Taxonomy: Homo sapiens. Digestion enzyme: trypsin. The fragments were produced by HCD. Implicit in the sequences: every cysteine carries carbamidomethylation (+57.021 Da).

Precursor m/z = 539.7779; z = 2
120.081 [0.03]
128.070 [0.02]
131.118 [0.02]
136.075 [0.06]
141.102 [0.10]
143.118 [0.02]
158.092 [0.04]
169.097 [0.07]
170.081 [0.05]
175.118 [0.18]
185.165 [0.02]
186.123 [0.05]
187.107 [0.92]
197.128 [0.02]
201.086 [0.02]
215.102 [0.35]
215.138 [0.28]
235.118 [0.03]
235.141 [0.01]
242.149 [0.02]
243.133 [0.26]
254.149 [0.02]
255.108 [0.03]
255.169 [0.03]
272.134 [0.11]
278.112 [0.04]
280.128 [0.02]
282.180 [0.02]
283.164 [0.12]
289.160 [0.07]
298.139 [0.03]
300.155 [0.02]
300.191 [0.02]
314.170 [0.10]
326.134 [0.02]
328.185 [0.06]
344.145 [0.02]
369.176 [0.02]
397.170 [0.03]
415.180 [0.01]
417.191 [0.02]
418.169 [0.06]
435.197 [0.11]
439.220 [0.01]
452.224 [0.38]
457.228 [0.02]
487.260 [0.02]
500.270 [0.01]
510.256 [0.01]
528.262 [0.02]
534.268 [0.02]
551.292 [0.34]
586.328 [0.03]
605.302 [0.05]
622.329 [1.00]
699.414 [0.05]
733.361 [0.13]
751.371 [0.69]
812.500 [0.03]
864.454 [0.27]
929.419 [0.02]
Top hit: N[Deamidated]VIEAVYNR
Confidence: confident, 99%
Calculated monoisotopic mass: 1077.5455 Da | Mass error: -3.9 ppm | Intensity explained: 84% | Bond coverage: 7 of 8 | Protein: Protein phosphatase 1A (PPM1A, P35813) | Observed mass: 1077.541 Da
Identified fragments:
120.081 [0.03] (n/a)
128.070 [0.02] (n/a)
131.118 [0.02] (n/a)
136.075 [0.06] (Y immonium)
141.102 [0.10] (n/a)
143.118 [0.02] (n/a)
158.092 [0.04] (y1-NH3)
169.097 [0.07] (n/a)
170.081 [0.05] (n/a)
175.118 [0.18] (y1)
185.165 [0.02] (n/a)
186.123 [0.05] (n/a)
187.107 [0.92] (a2)
197.128 [0.02] (n/a)
201.086 [0.02] (int. EA)
215.102 [0.35] (b2)
215.138 [0.28] (int. IE-CO)
235.118 [0.03] (n/a)
235.141 [0.01] (n/a)
242.149 [0.02] (n/a)
243.133 [0.26] (int. IE)
254.149 [0.02] (n/a)
255.108 [0.03] (n/a)
255.169 [0.03] (n/a)
272.134 [0.11] (y2-NH3)
278.112 [0.04] (int. YN)
280.128 [0.02] (n/a)
282.180 [0.02] (n/a)
283.164 [0.12] (n/a)
289.160 [0.07] (y2)
298.139 [0.03] (n/a)
300.155 [0.02] (int. EAV)
300.191 [0.02] (a3)
314.170 [0.10] (int. IEA)
326.134 [0.02] (n/a)
328.185 [0.06] (b3)
344.145 [0.02] (n/a)
369.176 [0.02] (n/a)
397.170 [0.03] (n/a)
415.180 [0.01] (n/a)
417.191 [0.02] (n/a)
418.169 [0.06] (n/a)
435.197 [0.11] (y3-NH3)
439.220 [0.01] (b4-H2O)
452.224 [0.38] (y3)
457.228 [0.02] (b4)
487.260 [0.02] (n/a)
500.270 [0.01] (a5)
510.256 [0.01] (b5-H2O)
528.262 [0.02] (b5)
534.268 [0.02] (y4-NH3)
551.292 [0.34] (y4)
586.328 [0.03] (n/a)
605.302 [0.05] (y5-NH3)
622.329 [1.00] (y5)
699.414 [0.05] (n/a)
733.361 [0.13] (y6-H2O)
751.371 [0.69] (y6)
812.500 [0.03] (n/a)
864.454 [0.27] (y7)
929.419 [0.02] (n/a)